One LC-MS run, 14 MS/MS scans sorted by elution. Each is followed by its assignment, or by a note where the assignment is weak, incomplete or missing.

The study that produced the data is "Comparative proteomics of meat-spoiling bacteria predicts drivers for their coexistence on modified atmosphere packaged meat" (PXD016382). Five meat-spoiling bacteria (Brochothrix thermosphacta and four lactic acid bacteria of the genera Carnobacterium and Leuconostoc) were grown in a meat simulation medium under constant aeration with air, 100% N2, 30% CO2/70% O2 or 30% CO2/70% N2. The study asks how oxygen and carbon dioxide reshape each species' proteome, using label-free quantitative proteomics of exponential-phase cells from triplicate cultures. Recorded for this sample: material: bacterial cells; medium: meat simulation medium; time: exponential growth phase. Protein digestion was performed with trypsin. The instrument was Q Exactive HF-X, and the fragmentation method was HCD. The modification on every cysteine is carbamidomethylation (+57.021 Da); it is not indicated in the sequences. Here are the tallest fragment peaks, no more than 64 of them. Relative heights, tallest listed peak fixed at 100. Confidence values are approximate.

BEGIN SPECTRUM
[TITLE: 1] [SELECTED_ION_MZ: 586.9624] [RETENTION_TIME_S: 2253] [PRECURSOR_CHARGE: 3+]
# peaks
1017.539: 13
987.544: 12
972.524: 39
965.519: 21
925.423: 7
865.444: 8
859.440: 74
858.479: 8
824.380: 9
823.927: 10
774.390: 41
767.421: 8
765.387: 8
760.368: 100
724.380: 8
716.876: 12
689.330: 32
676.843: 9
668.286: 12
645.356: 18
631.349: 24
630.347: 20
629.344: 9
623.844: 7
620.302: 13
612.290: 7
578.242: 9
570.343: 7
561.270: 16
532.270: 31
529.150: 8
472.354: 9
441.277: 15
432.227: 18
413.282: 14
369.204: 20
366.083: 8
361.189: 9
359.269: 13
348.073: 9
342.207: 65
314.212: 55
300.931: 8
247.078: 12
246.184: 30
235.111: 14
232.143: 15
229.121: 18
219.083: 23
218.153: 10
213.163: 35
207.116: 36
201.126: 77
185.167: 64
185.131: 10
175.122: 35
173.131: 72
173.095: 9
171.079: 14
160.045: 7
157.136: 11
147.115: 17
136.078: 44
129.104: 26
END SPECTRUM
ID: AYTAICNPTVN[+0.9840]SYKR
ID confidence: 0.60
Runners-up: something else (confidence 0.40)
Peak labels: 136.078 [Imm-Y] | 175.122 [y1] | 207.116 [a2] | 235.111 [b2] | 620.302 [y10++] | 676.843 [y11++] | 767.421 [y6] | 965.519 [y8]

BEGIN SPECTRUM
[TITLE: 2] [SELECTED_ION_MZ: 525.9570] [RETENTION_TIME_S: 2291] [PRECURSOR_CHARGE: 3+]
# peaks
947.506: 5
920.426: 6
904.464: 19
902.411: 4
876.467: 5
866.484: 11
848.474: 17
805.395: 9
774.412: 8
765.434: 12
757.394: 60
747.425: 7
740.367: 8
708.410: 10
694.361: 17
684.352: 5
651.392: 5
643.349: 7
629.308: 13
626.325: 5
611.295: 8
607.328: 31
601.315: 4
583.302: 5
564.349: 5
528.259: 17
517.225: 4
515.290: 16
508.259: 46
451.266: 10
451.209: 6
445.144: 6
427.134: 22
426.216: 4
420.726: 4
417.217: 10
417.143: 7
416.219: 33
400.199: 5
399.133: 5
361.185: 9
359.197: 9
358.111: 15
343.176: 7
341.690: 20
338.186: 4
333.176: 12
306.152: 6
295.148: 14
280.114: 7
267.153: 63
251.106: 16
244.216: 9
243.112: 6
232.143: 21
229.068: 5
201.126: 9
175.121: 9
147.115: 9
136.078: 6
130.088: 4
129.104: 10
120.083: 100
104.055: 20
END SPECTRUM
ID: RADGQTVT[-18.0106]GGSILYR
ID confidence: 0.75
Runners-up: RADGQT[-18.0106]VTGGSILYR (confidence 0.15); something else (confidence 0.10)
Peak labels (best match): 136.078 [Imm-Y] | 175.121 [y1] | 306.152 [b6-H2O++] | 338.186 [y2] | 343.176 [b3] | 400.199 [b4] | 528.259 [b5] | 601.315 [a6] | 611.295 [b6-H2O] | 629.308 [b6] | 651.392 [y5] | 708.410 [y6] | 747.425 [y7-H2O] | 765.434 [y7] | 848.474 [y8]

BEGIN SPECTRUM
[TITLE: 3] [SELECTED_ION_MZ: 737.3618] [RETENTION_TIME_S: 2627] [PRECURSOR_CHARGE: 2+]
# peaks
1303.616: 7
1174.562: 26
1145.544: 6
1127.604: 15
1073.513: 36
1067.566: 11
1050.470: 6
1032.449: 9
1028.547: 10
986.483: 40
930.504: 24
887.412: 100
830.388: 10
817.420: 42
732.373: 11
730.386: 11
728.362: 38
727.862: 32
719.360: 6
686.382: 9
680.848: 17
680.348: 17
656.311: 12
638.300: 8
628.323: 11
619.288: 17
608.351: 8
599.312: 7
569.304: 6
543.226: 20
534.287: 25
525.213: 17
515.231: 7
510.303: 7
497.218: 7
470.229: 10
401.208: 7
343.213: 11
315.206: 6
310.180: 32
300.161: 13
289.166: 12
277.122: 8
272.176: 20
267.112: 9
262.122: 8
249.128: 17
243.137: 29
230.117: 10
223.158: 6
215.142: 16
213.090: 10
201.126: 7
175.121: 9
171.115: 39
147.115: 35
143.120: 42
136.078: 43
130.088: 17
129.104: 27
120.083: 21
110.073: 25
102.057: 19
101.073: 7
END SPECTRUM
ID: GLETSVGD[-18.0106]EGGFAPR
ID confidence: 0.55
Runners-up: GLETSVGDE[-18.0106]GGFAPR (confidence 0.30); something else (confidence 0.15)
Peak labels (best match): 102.057 [Imm-E] | 120.083 [Imm-F] | 143.120 [a2] | 171.115 [b2] | 175.121 [y1] | 262.122 [int GGF] | 272.176 [y2] | 300.161 [b3] | 343.213 [y3] | 401.208 [b4] | 470.229 [b5-H2O] | 569.304 [b6-H2O] | 728.362 [p-H2O++] | 830.388 [y8] | 887.412 [y9] | 986.483 [y10] | 1073.513 [y11] | 1174.562 [y12] | 1303.616 [y13]

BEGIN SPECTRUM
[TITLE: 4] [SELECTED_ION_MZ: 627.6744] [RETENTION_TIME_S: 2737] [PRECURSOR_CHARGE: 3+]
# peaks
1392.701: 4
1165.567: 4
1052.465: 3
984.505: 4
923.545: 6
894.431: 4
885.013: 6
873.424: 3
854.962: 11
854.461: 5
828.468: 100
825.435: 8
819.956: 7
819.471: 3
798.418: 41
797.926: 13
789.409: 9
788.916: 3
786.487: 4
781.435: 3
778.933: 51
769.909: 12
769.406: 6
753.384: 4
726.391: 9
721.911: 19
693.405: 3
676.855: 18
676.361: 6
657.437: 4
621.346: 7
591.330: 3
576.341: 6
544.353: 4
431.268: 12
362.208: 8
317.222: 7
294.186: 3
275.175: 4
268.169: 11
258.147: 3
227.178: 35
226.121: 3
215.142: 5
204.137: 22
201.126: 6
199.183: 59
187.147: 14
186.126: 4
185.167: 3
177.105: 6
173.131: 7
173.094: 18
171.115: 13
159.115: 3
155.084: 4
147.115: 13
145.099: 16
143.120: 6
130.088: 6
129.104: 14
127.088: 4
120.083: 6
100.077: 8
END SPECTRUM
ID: ATIGSVGN[+0.9840]EQHELINIGK
ID confidence: 0.75
Runners-up: ATIGSVGNEQ[+0.9840]HELINIGK (confidence 0.20)
Peak labels (best match): 129.104 [y1-H2O] | 130.088 [y1-NH3] | 145.099 [a2] | 147.115 [y1] | 155.084 [b2-H2O] | 159.115 [y3++] | 173.094 [b2] | 186.126 [y2-H2O] | 204.137 [y2] | 258.147 [int IGS] | 268.169 [b3-H2O] | 317.222 [y3] | 431.268 [y4] | 544.353 [y5] | 657.437 [y6] | 676.855 [y12++] | 726.391 [y13++] | 769.909 [y14++] | 786.487 [y7] | 789.409 [y15-H2O++] | 798.418 [y15++] | 854.962 [y16++] | 923.545 [y8]

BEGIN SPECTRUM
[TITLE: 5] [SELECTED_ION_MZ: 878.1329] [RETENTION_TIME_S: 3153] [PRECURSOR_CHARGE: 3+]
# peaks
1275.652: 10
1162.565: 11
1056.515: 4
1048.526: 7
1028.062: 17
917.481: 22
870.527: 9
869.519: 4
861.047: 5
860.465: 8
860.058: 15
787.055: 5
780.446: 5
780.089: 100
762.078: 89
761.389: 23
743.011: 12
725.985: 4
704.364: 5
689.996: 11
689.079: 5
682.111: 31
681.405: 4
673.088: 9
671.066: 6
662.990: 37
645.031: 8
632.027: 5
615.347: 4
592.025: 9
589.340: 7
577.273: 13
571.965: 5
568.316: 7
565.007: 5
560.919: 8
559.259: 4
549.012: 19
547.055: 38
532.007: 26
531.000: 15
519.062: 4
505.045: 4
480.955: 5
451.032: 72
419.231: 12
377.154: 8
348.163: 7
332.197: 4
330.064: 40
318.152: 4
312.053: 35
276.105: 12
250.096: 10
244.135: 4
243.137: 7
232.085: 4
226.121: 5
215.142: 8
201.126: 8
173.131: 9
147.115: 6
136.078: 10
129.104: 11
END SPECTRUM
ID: SIM[+15.9949]QTPQVDKIVINMGVGDAVSNAK at M+1
ID confidence: 0.99
Peak labels: 129.104 [y1-H2O] | 147.115 [y1] | 173.131 [a2] | 201.126 [b2] | 332.197 [y3] | 348.163 [b3] | 419.231 [y4] | 559.259 [b5-H2O] | 577.273 [b5] | 589.340 [y6] | 704.364 [y7] | 761.389 [y8] | 762.078 [y22+++] | 860.465 [y9] | 917.481 [y10] | 1028.062 [y20++] | 1048.526 [y11] | 1162.565 [y12] | 1275.652 [y13]

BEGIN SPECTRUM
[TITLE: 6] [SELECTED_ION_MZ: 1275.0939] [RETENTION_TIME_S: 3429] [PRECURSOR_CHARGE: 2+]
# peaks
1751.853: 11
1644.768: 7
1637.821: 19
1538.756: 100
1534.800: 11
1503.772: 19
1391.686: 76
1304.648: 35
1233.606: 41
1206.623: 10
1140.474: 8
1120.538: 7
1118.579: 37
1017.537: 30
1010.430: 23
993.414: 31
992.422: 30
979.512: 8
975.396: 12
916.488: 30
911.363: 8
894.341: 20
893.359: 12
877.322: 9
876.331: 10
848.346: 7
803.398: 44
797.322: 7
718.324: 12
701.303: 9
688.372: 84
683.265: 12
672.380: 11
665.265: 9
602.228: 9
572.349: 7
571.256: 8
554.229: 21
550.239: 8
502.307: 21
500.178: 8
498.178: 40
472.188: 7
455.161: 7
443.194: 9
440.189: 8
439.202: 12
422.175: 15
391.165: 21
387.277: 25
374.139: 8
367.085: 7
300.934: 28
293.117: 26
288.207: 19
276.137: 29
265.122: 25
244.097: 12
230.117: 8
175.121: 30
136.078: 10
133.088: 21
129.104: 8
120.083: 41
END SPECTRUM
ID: EYFQDNNVFSADTTLDGEDVLR at M+1
ID confidence: 0.99
Peak labels: 120.083 [Imm-F] | 136.078 [Imm-Y] | 175.121 [y1] | 244.097 [int QD] | 265.122 [a2] | 276.137 [int FQ] | 288.207 [y2] | 293.117 [b2] | 387.277 [y3] | 391.165 [int FQD] | 422.175 [b3-H2O] | 439.202 [int YFQ] | 440.189 [b3] | 443.194 [int DNNV] | 472.188 [int QDNN] | 502.307 [y4] | 550.239 [b4-H2O] | 554.229 [int YFQD] | 665.265 [b5-H2O] | 688.372 [y6] | 797.322 [b6] | 803.398 [y7] | 893.359 [b7-H2O] | 894.341 [b7-NH3] | 911.363 [b7] | 916.488 [y8] | 992.422 [b8-H2O] | 993.414 [b8-NH3] | 1010.430 [b8] | 1017.537 [y9] | 1118.579 [y10] | 1140.474 [b9-NH3] | 1233.606 [y11] | 1304.648 [y12] | 1391.686 [y13] | 1538.756 [y14] | 1637.821 [y15] | 1751.853 [y16]

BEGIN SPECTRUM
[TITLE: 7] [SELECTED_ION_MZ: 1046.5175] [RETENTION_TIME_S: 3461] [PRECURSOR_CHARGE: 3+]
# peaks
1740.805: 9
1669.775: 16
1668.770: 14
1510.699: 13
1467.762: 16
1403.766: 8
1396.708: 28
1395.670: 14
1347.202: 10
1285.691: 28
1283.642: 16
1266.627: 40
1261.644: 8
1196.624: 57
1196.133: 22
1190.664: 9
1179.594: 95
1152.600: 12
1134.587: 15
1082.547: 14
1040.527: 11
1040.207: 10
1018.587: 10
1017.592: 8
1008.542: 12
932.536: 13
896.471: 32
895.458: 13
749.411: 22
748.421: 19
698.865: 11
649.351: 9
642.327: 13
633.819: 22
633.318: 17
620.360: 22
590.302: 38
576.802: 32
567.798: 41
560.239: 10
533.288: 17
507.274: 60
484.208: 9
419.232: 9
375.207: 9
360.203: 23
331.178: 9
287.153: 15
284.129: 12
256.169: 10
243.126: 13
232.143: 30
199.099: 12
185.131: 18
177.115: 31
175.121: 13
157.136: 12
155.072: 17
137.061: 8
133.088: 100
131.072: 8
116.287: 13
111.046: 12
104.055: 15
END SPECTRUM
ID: AIAAGGHAVM[+15.9949]LGSMLAGTDESPGEFEIFQGR at M+2
ID confidence: 0.99
Peak labels: 104.055 [Imm-M] | 157.136 [a2] | 175.121 [y1] | 185.131 [b2] | 232.143 [y2] | 256.169 [b3] | 284.129 [int PGE] | 360.203 [y3] | 375.207 [y6++] | 507.274 [y4] | 533.288 [b12++] | 560.239 [int PGEFE] | 567.798 [b13-H2O++] | 576.802 [b13++] | 590.302 [y10++] | 620.360 [y5] | 633.318 [b14-H2O++] | 633.819 [y11++] | 642.327 [b14++] | 649.351 [b8] | 698.865 [b15++] | 748.421 [b9] | 749.411 [y6] | 895.458 [b10] | 896.471 [y7] | 1008.542 [b11] | 1082.547 [y9] | 1134.587 [b13-H2O] | 1152.600 [b13] | 1179.594 [y10] | 1266.627 [y11] | 1283.642 [b14] | 1395.670 [y12] | 1403.766 [b16-CH4SO] | 1467.762 [b16] | 1510.699 [y13] | 1668.770 [y15] | 1669.775 [y15 M+1]

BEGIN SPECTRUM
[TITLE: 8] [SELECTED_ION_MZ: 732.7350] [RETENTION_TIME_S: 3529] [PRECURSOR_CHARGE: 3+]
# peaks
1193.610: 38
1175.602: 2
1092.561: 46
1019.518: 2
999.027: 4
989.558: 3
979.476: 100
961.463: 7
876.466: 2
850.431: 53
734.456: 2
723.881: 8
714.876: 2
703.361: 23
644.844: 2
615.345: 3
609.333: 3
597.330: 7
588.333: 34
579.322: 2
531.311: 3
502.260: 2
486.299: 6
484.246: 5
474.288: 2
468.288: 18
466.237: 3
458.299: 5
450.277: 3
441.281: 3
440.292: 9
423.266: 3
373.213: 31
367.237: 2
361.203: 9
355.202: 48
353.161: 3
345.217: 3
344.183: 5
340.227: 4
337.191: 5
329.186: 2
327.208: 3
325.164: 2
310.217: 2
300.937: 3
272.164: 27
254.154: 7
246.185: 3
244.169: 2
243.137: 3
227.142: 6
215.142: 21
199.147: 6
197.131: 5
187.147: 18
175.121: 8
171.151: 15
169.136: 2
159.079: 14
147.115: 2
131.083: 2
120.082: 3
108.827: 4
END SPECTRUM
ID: VVTGGHPVELLDEDFELVVK at M+1
ID confidence: 0.55
Runners-up: something else (confidence 0.45)
Peak labels: 120.082 [Imm-F] | 147.115 [y1] | 171.151 [a2] | 199.147 [b2] | 246.185 [y2] | 609.333 [b12++] | 734.456 [y6] | 876.466 [b9] | 989.558 [b10] | 999.027 [y18++]

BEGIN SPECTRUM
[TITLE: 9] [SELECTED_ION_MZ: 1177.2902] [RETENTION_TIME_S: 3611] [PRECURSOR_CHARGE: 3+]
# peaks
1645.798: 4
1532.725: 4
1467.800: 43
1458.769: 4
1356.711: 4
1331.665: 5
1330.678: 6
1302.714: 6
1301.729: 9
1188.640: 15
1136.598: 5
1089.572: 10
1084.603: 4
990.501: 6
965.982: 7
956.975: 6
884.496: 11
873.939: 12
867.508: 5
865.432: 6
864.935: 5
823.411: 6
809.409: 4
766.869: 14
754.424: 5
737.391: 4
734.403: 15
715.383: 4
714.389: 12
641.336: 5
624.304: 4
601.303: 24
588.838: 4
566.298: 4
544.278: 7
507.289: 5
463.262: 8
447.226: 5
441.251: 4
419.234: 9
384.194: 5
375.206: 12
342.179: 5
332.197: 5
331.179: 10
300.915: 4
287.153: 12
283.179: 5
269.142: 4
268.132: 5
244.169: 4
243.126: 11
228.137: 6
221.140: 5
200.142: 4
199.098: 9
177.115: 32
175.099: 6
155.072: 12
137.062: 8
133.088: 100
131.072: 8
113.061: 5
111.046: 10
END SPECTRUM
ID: NINVSYFGHNALSDITTTIPTGQSIGIIGPN[+0.9840]GAGK at M+1
ID confidence: 0.65
Runners-up: something else (confidence 0.35)
Peak labels: 200.142 [a2] | 228.137 [b2] | 332.197 [y4] | 342.179 [b3] | 384.194 [int PTGQ] | 441.251 [b4] | 447.226 [y5] | 544.278 [y6] | 601.303 [y7] | 714.389 [y8] | 734.403 [y16++] | 766.869 [b14++] | 823.411 [b15++] | 864.935 [b16-H2O++] | 865.432 [b16-NH3++] | 873.939 [b16++] | 884.496 [y10] | 965.982 [b18-H2O++] | 1084.603 [y12] | 1330.678 [b12] | 1467.800 [y16] | 1532.725 [b14]

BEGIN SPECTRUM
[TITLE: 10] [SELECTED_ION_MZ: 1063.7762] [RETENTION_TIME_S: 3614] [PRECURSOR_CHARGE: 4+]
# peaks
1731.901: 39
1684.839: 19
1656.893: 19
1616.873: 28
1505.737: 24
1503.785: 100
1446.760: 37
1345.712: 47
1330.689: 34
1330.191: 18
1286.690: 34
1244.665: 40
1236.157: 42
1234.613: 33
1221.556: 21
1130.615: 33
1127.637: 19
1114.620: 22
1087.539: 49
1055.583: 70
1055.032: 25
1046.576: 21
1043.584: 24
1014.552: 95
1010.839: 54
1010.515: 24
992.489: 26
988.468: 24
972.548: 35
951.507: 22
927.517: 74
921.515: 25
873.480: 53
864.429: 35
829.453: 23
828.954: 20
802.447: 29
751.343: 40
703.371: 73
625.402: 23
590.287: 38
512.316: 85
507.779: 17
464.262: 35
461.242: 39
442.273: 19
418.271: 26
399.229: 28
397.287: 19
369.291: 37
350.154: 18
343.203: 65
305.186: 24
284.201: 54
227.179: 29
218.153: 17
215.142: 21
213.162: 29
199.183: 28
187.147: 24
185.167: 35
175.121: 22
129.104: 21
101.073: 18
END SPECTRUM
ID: VIEDFM[+15.9949]IQGGDPDGTGMGGESIWGKPFGVEISPELYHIR at M+2
ID confidence: 0.90
Peak labels: 101.073 [Imm-Q] | 175.121 [y1] | 185.167 [a2] | 213.162 [b2] | 399.229 [int GVEI] | 464.262 [y7++] | 507.779 [y8++] | 751.343 [b6] | 828.954 [y14++] | 829.453 [y14++ M+1] | 864.429 [b7] | 921.515 [y16++] | 927.517 [y7] | 992.489 [b8] | 1010.515 [y28+++] | 1014.552 [y8] | 1114.620 [y19++] | 1127.637 [y9] | 1221.556 [b11] | 1236.157 [y22++] | 1330.191 [y24++] | 1330.689 [y24++ M+1] | 1656.893 [y14] | 1684.839 [y32-H2O++]

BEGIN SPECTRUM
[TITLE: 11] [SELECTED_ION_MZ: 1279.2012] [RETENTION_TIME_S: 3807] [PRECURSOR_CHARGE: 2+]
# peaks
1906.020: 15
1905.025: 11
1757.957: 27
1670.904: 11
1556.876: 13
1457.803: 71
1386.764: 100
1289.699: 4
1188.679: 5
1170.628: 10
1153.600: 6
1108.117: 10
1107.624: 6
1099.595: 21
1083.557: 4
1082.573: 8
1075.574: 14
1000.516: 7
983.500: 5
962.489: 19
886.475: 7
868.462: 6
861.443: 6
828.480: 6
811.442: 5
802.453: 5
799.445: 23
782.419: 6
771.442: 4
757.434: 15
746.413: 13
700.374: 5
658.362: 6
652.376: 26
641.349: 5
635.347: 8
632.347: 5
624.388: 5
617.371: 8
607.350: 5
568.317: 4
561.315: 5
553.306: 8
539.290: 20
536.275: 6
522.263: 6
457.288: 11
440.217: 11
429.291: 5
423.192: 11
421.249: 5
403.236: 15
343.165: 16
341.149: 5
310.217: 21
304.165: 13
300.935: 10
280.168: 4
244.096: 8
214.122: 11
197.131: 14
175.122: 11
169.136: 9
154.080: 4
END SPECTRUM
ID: VNEPVLFSNVAPTLLTDETIVER at M+1
ID confidence: 0.95
Peak labels: 169.136 [int PV-CO] | 175.122 [y1] | 197.131 [int PV] | 214.122 [b2] | 244.096 [int NE] | 304.165 [y2] | 310.217 [int PVL] | 341.149 [int NEP] | 343.165 [b3] | 403.236 [y3] | 423.192 [b4-NH3] | 440.217 [b4] | 457.288 [int PVLF] | 522.263 [b5-NH3] | 539.290 [b5] | 617.371 [y5] | 635.347 [b6-NH3] | 652.376 [b6] | 658.362 [int PVLFSN] | 746.413 [y6] | 782.419 [b7-NH3] | 799.445 [b7] | 861.443 [y7] | 868.462 [b8-H2O] | 886.475 [b8] | 962.489 [y8] | 983.500 [b9-NH3] | 1000.516 [b9] | 1075.574 [y9] | 1082.573 [b10-NH3] | 1099.595 [b10] | 1107.624 [y20++] | 1108.117 [y20++ M+1] | 1153.600 [b11-NH3] | 1170.628 [b11] | 1188.679 [y10] | 1289.699 [y11] | 1386.764 [y12] | 1457.803 [y13] | 1556.876 [y14] | 1670.904 [y15] | 1757.957 [y16] | 1905.025 [y17] | 1906.020 [y17 M+1]

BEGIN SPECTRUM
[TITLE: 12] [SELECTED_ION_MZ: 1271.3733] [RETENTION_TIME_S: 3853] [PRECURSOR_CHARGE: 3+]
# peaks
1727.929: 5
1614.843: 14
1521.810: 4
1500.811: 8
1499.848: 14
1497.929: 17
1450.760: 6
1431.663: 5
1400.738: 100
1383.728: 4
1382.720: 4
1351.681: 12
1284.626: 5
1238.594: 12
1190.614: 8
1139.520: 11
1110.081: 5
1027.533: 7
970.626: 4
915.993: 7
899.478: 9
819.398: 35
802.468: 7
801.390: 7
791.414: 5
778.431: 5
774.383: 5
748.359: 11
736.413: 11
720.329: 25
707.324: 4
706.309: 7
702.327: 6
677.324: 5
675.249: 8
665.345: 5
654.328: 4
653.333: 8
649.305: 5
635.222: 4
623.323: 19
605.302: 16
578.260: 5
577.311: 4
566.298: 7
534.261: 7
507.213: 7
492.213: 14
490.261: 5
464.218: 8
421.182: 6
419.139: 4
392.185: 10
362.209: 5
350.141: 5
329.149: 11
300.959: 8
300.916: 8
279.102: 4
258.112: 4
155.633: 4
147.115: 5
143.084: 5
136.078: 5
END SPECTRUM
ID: GKLGANAILGVSIAVARAAADYLDVPLYQYLGGFNTK at M+2
ID confidence: 0.45
Runners-up: GKLGAN[+0.9840]AILGVSIAVARAAADYLDVPLYQYLGGFNTK at M+1 (confidence 0.45)
Peak labels (best match): 136.078 [Imm-Y] | 147.115 [y1] | 258.112 [int AAD] | 329.149 [int AAAD] | 350.141 [int ADY] | 362.209 [y3] | 392.185 [int DYL] | 507.213 [int DYLD] | 566.298 [y5] | 623.323 [y6] | 736.413 [y7] | 899.478 [y8] | 1027.533 [y9] | 1110.081 [y20++] | 1190.614 [y10] | 1382.720 [y12-H2O] | 1383.728 [y12-NH3] | 1400.738 [y12] | 1614.843 [y14] | 1727.929 [y15]

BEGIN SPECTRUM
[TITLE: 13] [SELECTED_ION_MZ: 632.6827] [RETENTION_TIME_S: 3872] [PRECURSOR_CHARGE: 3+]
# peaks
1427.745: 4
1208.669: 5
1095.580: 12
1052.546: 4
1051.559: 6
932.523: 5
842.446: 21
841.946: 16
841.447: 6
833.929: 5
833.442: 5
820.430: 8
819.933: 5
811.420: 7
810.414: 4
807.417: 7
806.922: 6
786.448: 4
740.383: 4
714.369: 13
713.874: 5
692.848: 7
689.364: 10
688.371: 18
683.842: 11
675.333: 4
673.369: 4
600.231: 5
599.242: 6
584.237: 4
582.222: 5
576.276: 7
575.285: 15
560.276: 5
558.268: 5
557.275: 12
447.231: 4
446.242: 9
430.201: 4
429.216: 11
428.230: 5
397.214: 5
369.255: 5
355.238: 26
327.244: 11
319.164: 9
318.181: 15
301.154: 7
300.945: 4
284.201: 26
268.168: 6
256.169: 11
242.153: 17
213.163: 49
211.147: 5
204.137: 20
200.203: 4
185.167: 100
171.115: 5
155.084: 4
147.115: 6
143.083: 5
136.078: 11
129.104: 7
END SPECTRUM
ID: IVAALPTLEYILEQNGK plus an aluminium ion in place of three protons (+23.958 Da), site not determined
ID confidence: 0.45
Runners-up: IVAALPTIEYILEQNGK with an aluminium ion in place of three protons (+23.958 Da) (unlocalised) (confidence 0.45)
Peak labels (best match): 129.104 [y1-H2O] | 136.078 [Imm-Y] | 143.083 [int AA] | 147.115 [y1] | 171.115 [int VA] | 185.167 [a2] | 204.137 [y2] | 211.147 [int LP] | 213.163 [b2] | 242.153 [int VAA] | 256.169 [int AAL] | 284.201 [b3] | 301.154 [y3-NH3] | 318.181 [y3] | 327.244 [a4] | 355.238 [b4] | 428.230 [y4-H2O] | 429.216 [y4-NH3] | 446.242 [y4] | 557.275 [y5-H2O] | 575.285 [y5] | 688.371 [y6] | 806.922 [y14++] | 807.417 [y14++ M+1] | 833.442 [y15-H2O++] | 833.929 [y15-NH3++] | 842.446 [y15++] | 932.523 [b9] | 1095.580 [b10] | 1208.669 [b11]

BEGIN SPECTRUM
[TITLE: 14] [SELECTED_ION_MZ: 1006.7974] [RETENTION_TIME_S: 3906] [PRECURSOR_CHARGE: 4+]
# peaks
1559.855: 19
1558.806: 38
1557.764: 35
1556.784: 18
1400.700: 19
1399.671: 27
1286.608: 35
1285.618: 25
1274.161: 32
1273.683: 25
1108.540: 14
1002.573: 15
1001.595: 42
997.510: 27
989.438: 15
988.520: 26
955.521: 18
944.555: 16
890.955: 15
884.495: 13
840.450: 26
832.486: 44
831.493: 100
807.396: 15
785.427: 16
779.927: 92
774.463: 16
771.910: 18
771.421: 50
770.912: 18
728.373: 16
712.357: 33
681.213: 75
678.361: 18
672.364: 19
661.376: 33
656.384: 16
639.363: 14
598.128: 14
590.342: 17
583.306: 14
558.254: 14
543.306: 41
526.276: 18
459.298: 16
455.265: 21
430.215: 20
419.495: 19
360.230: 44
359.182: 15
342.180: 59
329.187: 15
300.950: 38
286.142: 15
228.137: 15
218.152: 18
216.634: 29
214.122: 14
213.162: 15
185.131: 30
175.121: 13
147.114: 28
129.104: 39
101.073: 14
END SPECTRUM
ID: IALNMIEVAEEEGILKPGDTIVEPTSGNTGIGLAMVAAAK at M+1
ID confidence: 0.90
Peak labels: 129.104 [y1-H2O] | 147.114 [y1] | 185.131 [b2] | 214.122 [int AAA] | 218.152 [y2] | 228.137 [int GIG] | 286.142 [int PTS] | 329.187 [int TGIG] | 359.182 [int LNM] | 360.230 [y4] | 430.215 [int ALNM] | 459.298 [y5] | 526.276 [b5-NH3] | 543.306 [b5] | 558.254 [int PTSGNT] | 590.342 [y6] | 639.363 [b6-NH3] | 656.384 [b6] | 661.376 [y7] | 672.364 [y15-NH3++] | 770.912 [y17-H2O++] | 771.421 [y17-NH3++] | 774.463 [y8] | 779.927 [y17++] | 785.427 [b7] | 831.493 [y9] | 884.495 [b8] | 944.555 [y10] | 955.521 [b9] | 1001.595 [y11] | 1273.683 [y14] | 1399.671 [b13] | 1558.806 [y17]